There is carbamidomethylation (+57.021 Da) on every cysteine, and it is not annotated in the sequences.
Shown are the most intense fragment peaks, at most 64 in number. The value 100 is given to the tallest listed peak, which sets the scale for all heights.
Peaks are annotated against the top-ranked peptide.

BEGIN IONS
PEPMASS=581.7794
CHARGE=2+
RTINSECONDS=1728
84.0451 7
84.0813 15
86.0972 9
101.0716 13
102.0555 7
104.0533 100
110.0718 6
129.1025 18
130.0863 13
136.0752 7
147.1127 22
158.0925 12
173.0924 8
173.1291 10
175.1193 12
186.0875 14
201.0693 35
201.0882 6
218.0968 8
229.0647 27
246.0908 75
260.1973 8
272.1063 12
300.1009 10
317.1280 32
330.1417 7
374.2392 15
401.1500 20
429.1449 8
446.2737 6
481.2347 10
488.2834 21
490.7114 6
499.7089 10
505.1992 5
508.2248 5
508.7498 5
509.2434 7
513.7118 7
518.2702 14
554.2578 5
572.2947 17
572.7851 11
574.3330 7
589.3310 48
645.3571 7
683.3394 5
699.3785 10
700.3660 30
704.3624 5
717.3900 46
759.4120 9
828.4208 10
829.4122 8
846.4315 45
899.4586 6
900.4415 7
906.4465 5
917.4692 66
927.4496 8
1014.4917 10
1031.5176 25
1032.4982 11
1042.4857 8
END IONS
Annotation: 147.1127 is y1; 260.1973 is y2; 374.2392 is y3; 488.2834 is y4; 589.3310 is y5; 717.3900 is y6; 846.4315 is y7; 917.4692 is y8; 1031.5176 is y9; 246.0908 is b2; 317.1280 is b3; 129.1025 is y1-H2O; 130.0863 is y1-NH3; 699.3785 is y6-H2O; 700.3660 is y6-NH3; 828.4208 is y7-H2O; 829.4122 is y7-NH3; 899.4586 is y8-H2O; 900.4415 is y8-NH3; 1014.4917 is y9-NH3; 229.0647 is b2-NH3; 300.1009 is b3-NH3; 429.1449 is b4-NH3; 218.0968 is a2; 158.0925 is int. NA-CO; 173.0924 is int. AE-CO; 186.0875 is int. NA; 201.0882 is int. AE; 330.1417 is int. TNN; 84.0451 is E-H2O immonium; 84.0813 is K-NH3 immonium; 86.0972 is L/I immonium; 101.0716 is Q immonium; 102.0555 is E immonium; 104.0533 is M immonium
First choice: MNAEQTNNIK (prob. 0.99)
Share of listed intensity explained: 73%
Protein match: Uncharacterized protein (PBR_0699, D8DYF9)
Position in protein: 1-10

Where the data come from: The sample material stems from Segatella baroniae B14. Sample conditions: strain: B14; material: cells; medium: M2-B. Proteolytic enzyme: trypsin. Spectra were recorded on Q Exactive HF using HCD fragmentation.